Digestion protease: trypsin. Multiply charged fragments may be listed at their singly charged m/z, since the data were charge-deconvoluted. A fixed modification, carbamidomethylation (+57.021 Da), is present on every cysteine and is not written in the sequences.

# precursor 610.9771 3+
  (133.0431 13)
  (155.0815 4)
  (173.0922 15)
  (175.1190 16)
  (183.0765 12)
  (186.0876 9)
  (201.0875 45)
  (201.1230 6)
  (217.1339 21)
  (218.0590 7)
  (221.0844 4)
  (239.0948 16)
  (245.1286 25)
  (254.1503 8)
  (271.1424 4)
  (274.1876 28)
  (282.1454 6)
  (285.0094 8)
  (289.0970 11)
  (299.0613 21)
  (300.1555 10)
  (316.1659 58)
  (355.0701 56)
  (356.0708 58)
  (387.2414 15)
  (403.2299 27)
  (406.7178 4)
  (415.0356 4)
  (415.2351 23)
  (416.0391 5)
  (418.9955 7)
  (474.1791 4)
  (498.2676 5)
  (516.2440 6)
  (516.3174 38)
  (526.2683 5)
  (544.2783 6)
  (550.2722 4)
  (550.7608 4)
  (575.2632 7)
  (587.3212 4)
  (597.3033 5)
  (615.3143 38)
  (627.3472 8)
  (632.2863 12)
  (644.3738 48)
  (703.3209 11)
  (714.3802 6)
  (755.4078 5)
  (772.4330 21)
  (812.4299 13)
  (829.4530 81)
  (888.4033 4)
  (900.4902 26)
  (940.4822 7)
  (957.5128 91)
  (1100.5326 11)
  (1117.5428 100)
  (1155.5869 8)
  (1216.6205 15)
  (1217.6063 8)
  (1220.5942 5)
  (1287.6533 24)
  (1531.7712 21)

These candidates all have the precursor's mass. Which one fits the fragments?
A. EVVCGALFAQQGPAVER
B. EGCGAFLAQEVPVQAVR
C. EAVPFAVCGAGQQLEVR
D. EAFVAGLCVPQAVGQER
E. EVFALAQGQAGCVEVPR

Choice C, EAVPFAVCGAGQQLEVR. The b and y ion matches total 2 for A, 2 for B, 19 for C, 3 for D and 1 for E.

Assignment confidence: 0.99
Fragment annotation: 175.1190 y1; 274.1876 y2; 403.2299 y3; 516.3174 y4; 644.3738 y5; 772.4330 y6; 829.4530 y7; 415.2351 y7++; 900.4902 y8; 957.5128 y9; 1117.5428 y10; 1216.6205 y11; 1287.6533 y12; 1531.7712 y14; 201.0875 b2; 300.1555 b3; 544.2783 b5; 615.3143 b6; 714.3802 b7; 627.3472 y5-NH3; 755.4078 y6-NH3; 812.4299 y7-NH3; 406.7178 y7-NH3++; 940.4822 y9-NH3; 550.2722 y10-H2O++; 550.7608 y10-NH3++; 183.0765 b2-H2O; 282.1454 b3-H2O; 526.2683 b5-H2O; 597.3033 b6-H2O; 173.0922 a2; 587.3212 a6; 186.0876 internal-GQ; 217.1339 internal-PF-CO; 218.0590 internal-CG; 245.1286 internal-PF; 289.0970 internal-CGA; 316.1659 internal-PFA; 575.2632 internal-PFAVC; 632.2863 internal-PFAVCG; 133.0431 C(cam) immonium